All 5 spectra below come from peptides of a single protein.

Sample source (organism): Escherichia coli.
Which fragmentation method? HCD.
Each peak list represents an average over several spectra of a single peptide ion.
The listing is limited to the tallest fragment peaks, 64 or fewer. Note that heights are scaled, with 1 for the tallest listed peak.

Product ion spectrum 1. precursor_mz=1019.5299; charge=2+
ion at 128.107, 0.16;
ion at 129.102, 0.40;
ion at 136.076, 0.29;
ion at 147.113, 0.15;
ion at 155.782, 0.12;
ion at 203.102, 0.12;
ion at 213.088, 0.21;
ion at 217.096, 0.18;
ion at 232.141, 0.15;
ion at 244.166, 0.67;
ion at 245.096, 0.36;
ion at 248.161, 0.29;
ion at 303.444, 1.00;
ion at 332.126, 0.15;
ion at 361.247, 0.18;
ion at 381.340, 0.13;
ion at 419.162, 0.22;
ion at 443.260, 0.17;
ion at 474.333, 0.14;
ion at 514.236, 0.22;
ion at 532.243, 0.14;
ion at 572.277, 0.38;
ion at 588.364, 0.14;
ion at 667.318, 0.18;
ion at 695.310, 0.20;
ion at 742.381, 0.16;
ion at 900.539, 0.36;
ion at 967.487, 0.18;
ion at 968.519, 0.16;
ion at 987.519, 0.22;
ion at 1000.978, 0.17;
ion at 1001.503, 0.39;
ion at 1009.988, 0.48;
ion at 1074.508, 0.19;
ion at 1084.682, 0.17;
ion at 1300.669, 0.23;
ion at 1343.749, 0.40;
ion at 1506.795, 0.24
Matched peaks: 147.11 -> y1, 248.16 -> y2, 361.25 -> y3, 474.33 -> y4, 588.36 -> y5, 900.54 -> y9, 1084.68 -> y11, 1343.75 -> y14, 1506.80 -> y15, 245.10 -> b2, 332.13 -> b3, 419.16 -> b4, 532.24 -> b5, 695.31 -> b6, 129.10 -> y1-18, 514.24 -> b5-18, 1074.51 -> b11-64, 217.10 -> a2, 667.32 -> a6, 987.52 -> prec-64^2+, 136.08 -> immonium Y
Top hit: PM[Oxidation]SSLYGSDALGGVVNIITK
ID confidence: 0.99

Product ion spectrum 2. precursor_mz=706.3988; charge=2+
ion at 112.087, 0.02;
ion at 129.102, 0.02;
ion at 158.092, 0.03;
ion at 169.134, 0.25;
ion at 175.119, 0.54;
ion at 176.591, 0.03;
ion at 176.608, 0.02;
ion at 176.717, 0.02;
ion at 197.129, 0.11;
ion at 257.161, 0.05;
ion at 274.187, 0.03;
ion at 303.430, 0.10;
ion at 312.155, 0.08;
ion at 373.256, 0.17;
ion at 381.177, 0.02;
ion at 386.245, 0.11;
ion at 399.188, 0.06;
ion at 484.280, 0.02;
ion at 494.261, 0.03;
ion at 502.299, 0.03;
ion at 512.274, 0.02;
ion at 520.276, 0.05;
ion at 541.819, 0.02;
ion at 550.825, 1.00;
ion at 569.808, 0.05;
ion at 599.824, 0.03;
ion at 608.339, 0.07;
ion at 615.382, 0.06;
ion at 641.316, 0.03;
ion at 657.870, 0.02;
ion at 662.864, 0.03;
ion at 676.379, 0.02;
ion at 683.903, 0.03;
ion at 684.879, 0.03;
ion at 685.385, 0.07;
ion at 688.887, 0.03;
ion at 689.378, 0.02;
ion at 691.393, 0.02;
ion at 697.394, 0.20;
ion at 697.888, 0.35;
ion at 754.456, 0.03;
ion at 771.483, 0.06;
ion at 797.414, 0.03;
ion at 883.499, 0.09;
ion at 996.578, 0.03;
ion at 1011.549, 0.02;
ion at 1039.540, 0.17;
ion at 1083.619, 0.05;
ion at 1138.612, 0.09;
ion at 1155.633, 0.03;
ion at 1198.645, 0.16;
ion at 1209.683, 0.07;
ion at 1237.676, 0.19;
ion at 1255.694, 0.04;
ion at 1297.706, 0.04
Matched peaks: 175.12 -> y1, 274.19 -> y2, 373.26 -> y3, 502.30 -> y4, 615.38 -> y5, 771.48 -> y6, 386.25 -> y6^2+, 550.83 -> y9^2+, 608.34 -> y10^2+, 657.87 -> y11^2+, 197.13 -> b2, 312.16 -> b3, 399.19 -> b4, 512.27 -> b5, 641.32 -> b6, 797.41 -> b7, 1039.54 -> b9, 520.28 -> b9^2+, 1138.61 -> b10, 569.81 -> b10^2+, 1237.68 -> b11, 158.09 -> y1-17, 257.16 -> y2-17, 484.28 -> y4-18, 754.46 -> y6-17, 883.50 -> y7-17, 996.58 -> y8-17, 1083.62 -> y9-17, 541.82 -> y9-18^2+, 1198.65 -> y10-17, 599.82 -> y10-17^2+, 1297.71 -> y11-17, 381.18 -> b4-18, 494.26 -> b5-18, 169.13 -> a2, 1011.55 -> a9, 1209.68 -> a11, 697.39 -> prec-18^2+, 697.89 -> prec-17^2+, 112.09 -> immonium R-17
Top hit: PVDSIERIEVVR
ID confidence: 0.99

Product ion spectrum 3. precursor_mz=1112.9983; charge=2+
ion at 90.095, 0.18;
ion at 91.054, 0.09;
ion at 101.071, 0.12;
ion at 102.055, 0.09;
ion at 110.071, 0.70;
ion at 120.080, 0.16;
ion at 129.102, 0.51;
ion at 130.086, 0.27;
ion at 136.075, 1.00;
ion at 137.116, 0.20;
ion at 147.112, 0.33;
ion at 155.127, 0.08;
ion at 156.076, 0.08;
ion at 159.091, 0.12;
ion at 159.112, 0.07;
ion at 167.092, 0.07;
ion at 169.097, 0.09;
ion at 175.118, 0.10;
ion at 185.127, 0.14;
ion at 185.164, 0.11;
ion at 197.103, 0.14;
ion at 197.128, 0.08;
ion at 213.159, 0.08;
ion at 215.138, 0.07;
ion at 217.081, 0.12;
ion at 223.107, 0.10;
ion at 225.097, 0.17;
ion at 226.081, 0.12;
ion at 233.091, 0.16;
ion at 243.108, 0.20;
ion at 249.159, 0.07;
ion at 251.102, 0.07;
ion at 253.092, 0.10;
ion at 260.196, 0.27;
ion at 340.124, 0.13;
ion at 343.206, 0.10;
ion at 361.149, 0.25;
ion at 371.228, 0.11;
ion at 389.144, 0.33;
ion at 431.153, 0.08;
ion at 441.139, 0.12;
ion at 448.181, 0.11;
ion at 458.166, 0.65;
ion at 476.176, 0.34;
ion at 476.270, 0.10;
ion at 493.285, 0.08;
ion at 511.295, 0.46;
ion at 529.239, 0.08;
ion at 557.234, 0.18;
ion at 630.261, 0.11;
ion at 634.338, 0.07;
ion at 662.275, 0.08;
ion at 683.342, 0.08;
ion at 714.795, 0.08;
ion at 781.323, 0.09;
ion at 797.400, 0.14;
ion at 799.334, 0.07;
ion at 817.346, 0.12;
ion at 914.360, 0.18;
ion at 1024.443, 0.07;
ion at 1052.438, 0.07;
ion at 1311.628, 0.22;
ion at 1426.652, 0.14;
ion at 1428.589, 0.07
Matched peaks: 147.11 -> y1, 260.20 -> y2, 476.27 -> y4, 634.34 -> y6, 797.40 -> y7, 1311.63 -> y11, 1426.65 -> y12, 226.08 -> b2, 389.14 -> b3, 476.18 -> b4, 662.28 -> b6, 799.33 -> b7, 914.36 -> b8, 1428.59 -> b12, 714.80 -> b12^2+, 129.10 -> y1-18, 130.09 -> y1-17, 371.23 -> y3-18, 458.17 -> b4-18, 557.23 -> b5-18, 781.32 -> b7-18, 361.15 -> a3, 448.18 -> a4, 197.10 -> internal SH-28, 217.08 -> internal SE, 223.11 -> internal YS-28, 225.10 -> internal SH, 233.09 -> internal YS-18, 251.10 -> internal YS, 253.09 -> internal HN[Deamidated], 340.12 -> internal SHN[Deamidated], 102.06 -> immonium E, 110.07 -> immonium H, 136.08 -> immonium Y, 159.09 -> immonium W
Top hit: Q[Gln->pyro-Glu]NYSVSHN[Deamidated]GRWDYGTSELK
ID confidence: 0.99

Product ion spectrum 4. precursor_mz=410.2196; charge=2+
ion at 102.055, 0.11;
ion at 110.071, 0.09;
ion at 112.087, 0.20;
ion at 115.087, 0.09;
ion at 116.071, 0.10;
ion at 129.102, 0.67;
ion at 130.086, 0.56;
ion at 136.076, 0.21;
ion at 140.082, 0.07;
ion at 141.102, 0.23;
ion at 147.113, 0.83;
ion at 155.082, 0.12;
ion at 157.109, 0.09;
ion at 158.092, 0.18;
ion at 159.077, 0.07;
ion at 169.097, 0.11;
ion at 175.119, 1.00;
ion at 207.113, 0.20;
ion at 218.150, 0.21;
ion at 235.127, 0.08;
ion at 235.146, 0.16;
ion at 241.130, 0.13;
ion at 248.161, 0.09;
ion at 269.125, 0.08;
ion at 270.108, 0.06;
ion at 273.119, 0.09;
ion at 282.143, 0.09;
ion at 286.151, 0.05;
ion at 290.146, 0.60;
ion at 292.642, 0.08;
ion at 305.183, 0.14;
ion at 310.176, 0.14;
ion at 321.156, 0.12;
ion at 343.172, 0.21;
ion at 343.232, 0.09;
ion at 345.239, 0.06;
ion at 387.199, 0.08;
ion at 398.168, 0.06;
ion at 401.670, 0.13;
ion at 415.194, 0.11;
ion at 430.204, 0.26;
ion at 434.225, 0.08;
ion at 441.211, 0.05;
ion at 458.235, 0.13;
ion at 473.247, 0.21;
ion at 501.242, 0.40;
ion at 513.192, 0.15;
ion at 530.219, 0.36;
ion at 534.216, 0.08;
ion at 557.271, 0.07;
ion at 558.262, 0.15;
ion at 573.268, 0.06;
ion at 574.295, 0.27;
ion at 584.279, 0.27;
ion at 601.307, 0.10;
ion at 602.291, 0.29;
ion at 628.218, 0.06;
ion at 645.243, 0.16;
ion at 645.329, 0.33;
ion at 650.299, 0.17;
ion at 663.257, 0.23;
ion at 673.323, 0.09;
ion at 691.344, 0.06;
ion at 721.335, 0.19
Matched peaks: 147.11 -> y1, 218.15 -> y2, 343.17 -> b3, 430.20 -> b4, 501.24 -> b5, 602.29 -> b6, 673.32 -> b7, 129.10 -> y1-18, 130.09 -> y1-17, 584.28 -> b6-18, 292.64 -> b6-18^2+, 473.25 -> a5, 574.30 -> a6, 645.33 -> a7, 112.09 -> immonium R-17
Top hit: RADSATAK
ID confidence: 0.99

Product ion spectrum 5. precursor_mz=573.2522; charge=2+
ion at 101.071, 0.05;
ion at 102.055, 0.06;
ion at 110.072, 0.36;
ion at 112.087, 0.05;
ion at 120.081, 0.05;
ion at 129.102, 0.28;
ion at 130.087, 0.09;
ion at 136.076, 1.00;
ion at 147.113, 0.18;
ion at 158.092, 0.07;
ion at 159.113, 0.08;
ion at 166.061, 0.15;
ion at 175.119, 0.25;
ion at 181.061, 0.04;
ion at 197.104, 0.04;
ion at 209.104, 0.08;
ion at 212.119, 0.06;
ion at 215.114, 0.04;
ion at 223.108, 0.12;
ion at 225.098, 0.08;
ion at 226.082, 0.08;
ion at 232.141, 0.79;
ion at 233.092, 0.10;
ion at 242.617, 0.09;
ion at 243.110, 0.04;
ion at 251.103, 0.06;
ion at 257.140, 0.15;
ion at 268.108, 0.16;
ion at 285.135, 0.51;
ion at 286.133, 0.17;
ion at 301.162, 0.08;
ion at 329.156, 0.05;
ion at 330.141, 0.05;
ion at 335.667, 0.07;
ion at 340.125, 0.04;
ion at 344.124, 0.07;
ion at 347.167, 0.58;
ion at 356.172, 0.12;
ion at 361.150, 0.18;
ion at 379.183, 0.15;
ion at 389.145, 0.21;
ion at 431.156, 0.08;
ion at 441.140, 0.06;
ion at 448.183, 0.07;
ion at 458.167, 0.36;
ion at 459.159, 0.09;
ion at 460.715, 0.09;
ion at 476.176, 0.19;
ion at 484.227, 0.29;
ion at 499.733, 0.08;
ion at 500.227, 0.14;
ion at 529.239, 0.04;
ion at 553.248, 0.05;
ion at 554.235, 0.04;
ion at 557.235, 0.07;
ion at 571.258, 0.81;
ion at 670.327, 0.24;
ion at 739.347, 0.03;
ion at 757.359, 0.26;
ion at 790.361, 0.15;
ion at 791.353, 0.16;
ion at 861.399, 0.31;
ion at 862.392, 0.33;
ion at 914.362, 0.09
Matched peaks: 175.12 -> y1, 232.14 -> y2, 347.17 -> y3, 484.23 -> y4, 571.26 -> y5, 286.13 -> y5^2+, 670.33 -> y6, 335.67 -> y6^2+, 757.36 -> y7, 379.18 -> y7^2+, 460.72 -> y8^2+, 226.08 -> b2, 389.15 -> b3, 476.18 -> b4, 914.36 -> b8, 158.09 -> y1-17, 215.11 -> y2-17, 329.16 -> y3-18, 330.14 -> y3-17, 553.25 -> y5-18, 554.24 -> y5-17, 739.35 -> y7-18, 458.17 -> b4-18, 557.24 -> b5-18, 361.15 -> a3, 448.18 -> a4, 197.10 -> internal SH-28, 223.11 -> internal YS-28, 225.10 -> internal SH, 233.09 -> internal YS-18, 251.10 -> internal YS, 340.13 -> internal SHN[Deamidated], 110.07 -> immonium H, 112.09 -> immonium R-17, 136.08 -> immonium Y
Top hit: Q[Gln->pyro-Glu]NYSVSHN[Deamidated]GR
ID confidence: 0.99

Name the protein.
Colicin I receptor (cirA, P17315).

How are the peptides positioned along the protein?
PVDSIERIEVVR (126-137), PMSSLYGSDALGGVVNIITK (139-158), QNYSVSHNGR (275-284), QNYSVSHNGRWDYGTSELK (275-293), RADSATAK (600-607).

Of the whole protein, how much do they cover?
9% of the protein: 59 of 663 residues.